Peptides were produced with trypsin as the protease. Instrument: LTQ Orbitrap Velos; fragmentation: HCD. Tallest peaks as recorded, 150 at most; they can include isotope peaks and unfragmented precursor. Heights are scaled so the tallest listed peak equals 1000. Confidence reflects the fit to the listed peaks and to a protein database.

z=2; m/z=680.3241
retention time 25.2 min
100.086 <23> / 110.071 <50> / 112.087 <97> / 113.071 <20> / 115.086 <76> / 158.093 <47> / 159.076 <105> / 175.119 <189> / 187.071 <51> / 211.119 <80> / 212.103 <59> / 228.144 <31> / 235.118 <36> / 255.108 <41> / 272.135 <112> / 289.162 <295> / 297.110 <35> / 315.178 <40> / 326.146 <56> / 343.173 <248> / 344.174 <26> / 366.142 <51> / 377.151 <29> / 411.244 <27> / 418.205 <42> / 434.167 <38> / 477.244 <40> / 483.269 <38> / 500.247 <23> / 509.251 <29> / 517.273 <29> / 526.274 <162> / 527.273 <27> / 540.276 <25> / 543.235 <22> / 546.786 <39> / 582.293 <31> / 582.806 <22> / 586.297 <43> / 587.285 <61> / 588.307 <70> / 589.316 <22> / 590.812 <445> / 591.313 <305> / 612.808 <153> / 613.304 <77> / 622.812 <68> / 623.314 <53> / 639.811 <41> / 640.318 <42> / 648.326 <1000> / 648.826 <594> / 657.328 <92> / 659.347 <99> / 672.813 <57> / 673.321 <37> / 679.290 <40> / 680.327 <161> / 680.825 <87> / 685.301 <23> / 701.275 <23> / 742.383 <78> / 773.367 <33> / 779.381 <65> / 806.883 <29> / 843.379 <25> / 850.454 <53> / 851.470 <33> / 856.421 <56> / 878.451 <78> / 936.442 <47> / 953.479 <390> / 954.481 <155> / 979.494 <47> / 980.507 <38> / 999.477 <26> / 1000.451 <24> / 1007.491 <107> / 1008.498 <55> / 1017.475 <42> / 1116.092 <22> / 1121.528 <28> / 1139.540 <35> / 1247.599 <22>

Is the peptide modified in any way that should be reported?
Yep: oxidation on M6.

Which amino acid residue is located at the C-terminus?
R, that is, arginine.

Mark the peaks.
- y1 +R, 175.12
- y2 +N, 289.16
- y3 +E, 418.21
- y4 +V, 517.27
- y5 +A, 588.31
- y6 +A, 659.35
- y9 +PNM(ox), 1017.48
- y11^2 +AR, 622.81
- b2 +DA, 187.07
- b3 +R, 343.17
- b8, 843.38
- y1-NH3, 158.09
- y2-NH3, 272.14
- y4-NH3, 500.25
- y7-CH4SO, 742.38
- y9-CH4SO, 953.48
- y9-H2O, 999.48
- y9-NH3, 1000.45
- y11-CH4SO^2, 590.81
- b3-NH3, 326.15
- b8-CH4SO, 779.38
- b9-CH4SO, 878.45
- b10-CH4SO, 1007.49
- b11-CH4SO, 1121.53
- a2, 159.08
- a3, 315.18
- parent-CH4SO^2, 648.33
- parent^2, 680.33
- imm(R-NH3), 112.09
- b3 iso1, 344.17
- y11-CH4SO^2 iso1, 591.31
- y11^2 iso1, 623.31
- parent-CH4SO^2 iso1, 648.83
- parent^2 iso1, 680.83
- y9-CH4SO iso1, 954.48
- b10-CH4SO iso1, 1008.50

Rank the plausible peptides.
1) DARPNM(ox)AAVENR (99%)

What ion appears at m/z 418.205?
m/z 418.205 is labelled y3, which refers to the last 3 residues (ENR), charge 1+.